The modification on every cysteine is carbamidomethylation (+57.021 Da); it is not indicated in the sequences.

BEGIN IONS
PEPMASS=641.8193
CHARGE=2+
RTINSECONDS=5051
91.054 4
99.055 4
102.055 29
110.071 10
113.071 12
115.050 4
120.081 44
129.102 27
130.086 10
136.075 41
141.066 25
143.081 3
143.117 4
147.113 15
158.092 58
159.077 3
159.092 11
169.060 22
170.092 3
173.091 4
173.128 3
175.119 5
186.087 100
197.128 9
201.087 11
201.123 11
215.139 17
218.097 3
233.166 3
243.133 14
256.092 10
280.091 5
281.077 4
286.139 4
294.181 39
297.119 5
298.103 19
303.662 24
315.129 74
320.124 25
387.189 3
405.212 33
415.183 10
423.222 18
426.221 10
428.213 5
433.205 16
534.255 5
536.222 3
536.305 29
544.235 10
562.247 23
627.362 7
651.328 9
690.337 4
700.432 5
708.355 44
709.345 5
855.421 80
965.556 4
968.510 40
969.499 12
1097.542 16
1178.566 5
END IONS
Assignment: NAEIFGDIEFK
Probability correct: 0.99
Modified residues: none
Monoisotopic mass: 1281.6241 Da
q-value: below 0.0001
Precursor neutral mass: 1281.624 Da
Fragment assignments: 102.055 imm(E) | 120.081 imm(F) | 129.102 y1-H2O | 130.086 y1-NH3 | 147.113 y1 | 158.092 a2 | 169.060 b2-NH3 | 173.091 int. AE-CO | 186.087 b2 | 201.087 int. AE | 215.139 int. EI-CO | 243.133 int. EI | 286.139 int. GDI | 294.181 y2 | 297.119 b3-H2O | 298.103 b3-NH3 | 315.129 b3 | 320.124 int. FGD | 405.212 y3-H2O | 415.183 int. GDIE | 423.222 y3 | 428.213 b4 | 433.205 int. IFGD | 536.305 y4 | 651.328 y5 | 708.355 y6 | 855.421 y7 | 968.510 y8 | 1097.542 y9

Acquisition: Derived from Streptococcus mutans serotype C. Recorded for this sample: material: cytoplasmic membrane; medium: Terleckyj defined medium; genotype: wild type. Proteolysis was carried out with trypsin. Which instrument? Q Exactive HF.